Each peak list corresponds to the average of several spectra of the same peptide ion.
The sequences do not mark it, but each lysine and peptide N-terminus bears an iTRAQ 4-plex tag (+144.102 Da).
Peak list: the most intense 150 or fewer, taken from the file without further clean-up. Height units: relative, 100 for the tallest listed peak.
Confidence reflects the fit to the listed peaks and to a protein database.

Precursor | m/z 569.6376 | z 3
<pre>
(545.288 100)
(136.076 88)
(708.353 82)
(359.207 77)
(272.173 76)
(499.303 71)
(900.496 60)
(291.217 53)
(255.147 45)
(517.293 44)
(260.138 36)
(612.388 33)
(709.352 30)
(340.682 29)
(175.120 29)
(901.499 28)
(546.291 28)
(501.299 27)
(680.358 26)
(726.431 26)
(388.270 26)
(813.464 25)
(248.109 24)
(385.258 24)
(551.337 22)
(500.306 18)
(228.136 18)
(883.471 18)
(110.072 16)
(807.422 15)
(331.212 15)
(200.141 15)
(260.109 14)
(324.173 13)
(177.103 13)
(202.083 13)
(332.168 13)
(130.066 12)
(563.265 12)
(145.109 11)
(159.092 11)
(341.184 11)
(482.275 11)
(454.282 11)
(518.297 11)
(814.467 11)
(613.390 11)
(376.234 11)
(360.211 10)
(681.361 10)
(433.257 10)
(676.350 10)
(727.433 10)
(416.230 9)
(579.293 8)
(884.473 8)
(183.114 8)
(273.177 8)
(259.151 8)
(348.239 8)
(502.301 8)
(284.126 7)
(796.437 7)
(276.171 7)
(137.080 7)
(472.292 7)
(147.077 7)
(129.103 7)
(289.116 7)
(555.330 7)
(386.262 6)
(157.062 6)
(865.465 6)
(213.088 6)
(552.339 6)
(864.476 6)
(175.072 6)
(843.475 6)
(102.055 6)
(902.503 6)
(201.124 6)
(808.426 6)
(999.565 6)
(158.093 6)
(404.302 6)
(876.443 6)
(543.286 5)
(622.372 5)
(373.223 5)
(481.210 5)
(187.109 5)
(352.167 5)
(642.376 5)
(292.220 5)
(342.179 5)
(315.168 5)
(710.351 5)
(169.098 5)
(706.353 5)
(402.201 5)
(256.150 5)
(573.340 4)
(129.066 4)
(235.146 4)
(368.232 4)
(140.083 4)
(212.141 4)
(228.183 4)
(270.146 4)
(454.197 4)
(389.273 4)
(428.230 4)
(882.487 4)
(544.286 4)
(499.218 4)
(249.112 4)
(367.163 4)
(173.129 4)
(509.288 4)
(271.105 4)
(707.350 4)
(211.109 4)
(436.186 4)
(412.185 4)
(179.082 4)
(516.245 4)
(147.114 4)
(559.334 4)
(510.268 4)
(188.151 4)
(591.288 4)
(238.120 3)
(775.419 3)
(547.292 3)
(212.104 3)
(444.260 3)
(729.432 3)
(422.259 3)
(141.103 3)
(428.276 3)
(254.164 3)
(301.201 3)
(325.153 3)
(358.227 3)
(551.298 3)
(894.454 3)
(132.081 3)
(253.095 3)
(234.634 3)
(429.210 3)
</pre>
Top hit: DVWYVSSNLNIPR (very high)
Modified residues: only the fixed ones; Monoisotopic mass: 1705.8910 Da; Intensity explained: 66%; Bonds covered: 12 of 12; Order not fixed by the main ion series: none
Assignments: imm. Y 136.076 | imm. Y 13C 137.080 | whole tag 145.109 | internal SS-CO 147.077 | internal SS-H2O 157.062 | y(1)-NH3 158.093 | imm. W 159.092 | internal VS-H2O 169.098 | internal SS 175.072 | y(1) 175.120 | internal VS 187.109 | internal NL-CO 200.141 | internal SN 202.083 | internal NL 228.136 | y(2)-H2O 254.164 | y(2)-NH3 255.147 | y(2)-NH3 13C 256.150 | b(1) 260.138 | internal SSN-H2O 271.105 | y(2) 272.173 | y(2) 13C 273.177 | internal SSN 289.116 | internal SNL 315.168 | a(2) 331.212 | internal NLN 342.179 | b(2) 359.207 | b(2) 13C 360.211 | y(3)-NH3 368.232 | y(3) 385.258 | y(3) 13C 386.262 | internal SSNL 402.201 | internal SNLN 429.210 | y(4)-NH3 482.275 | y(4) 499.303 | y(4) 13C 500.306 | a(3) 517.293 | a(3) 13C 518.297 | b(3) 545.288 | b(3) 13C 546.291 | b(3) 13C2 547.292 | y(5) 612.388 | y(5) 13C 613.390 | a(4) 680.358 | a(4) 13C 681.361 | b(4) 708.353 | b(4) 13C 709.352 | b(4) 13C2 710.351 | y(6) 726.431 | y(6) 13C 727.433 | y(7)-NH3 796.437 | b(5) 807.422 | b(5) 13C 808.426 | y(7) 813.464 | y(7) 13C 814.467 | b(6)-H2O 876.443 | y(8)-H2O 882.487 | y(8)-NH3 883.471 | y(8)-NH3 13C 884.473 | b(6) 894.454 | y(8) 900.496 | y(8) 13C 901.499 | y(8) 13C2 902.503 | y(9) 999.565

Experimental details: The sample originates from Plasmodium falciparum. The peptide ions were fragmented by HCD.